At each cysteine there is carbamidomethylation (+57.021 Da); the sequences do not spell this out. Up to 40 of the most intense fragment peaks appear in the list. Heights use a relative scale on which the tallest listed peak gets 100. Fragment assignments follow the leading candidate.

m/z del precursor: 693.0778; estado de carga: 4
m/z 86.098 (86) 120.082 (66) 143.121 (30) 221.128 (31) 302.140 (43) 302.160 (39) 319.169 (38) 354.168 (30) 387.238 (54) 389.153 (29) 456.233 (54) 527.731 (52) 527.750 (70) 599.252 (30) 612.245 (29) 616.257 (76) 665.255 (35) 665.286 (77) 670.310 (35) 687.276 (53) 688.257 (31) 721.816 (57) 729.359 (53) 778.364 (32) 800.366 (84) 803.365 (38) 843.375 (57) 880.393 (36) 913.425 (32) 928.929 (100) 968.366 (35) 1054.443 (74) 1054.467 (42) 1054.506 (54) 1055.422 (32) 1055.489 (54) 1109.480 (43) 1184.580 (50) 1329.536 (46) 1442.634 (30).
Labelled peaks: 319.169 -> y3 +SGR; 456.233 -> y4 +H; 616.257 -> y5 +C; 729.359 -> y6 +L; 843.375 -> y7 +N; 1054.467 -> y9 +PN; 527.750 -> y9++; 1329.536 -> y11 +CD; 665.286 -> y11++; 1442.634 -> y12 +L; 721.816 -> y12++; 778.364 -> y13++ +I; 880.393 -> y15++ +GF; 928.929 -> y16++ +P; 687.276 -> b6; 800.366 -> b7 +I; 143.121 -> a2; 86.098 -> imm L/I; 120.082 -> imm F
Match: GIEEEEILPGFILCDPNNLCHSGR
Chance of being right: 0.99
Lower-ranked matches: -
Mods: only the fixed ones
Elemental formula: C118H185N33O40S2
Calculated mass: 2768.2898 Da
Precursor error: -2.8 ppm
Explained intensity: 56%
Order taken from the database: G1-E6, G10-F11, C14-D15, P16-N17, S22-R24

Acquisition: The sample comes from Homo sapiens. Sample details: strain: 201B7 induced pluripotent stem cell line (passage 32); material: cell lysate tryptic digest. Digestion of the proteins employed trypsin. Measured on TripleTOF 5600.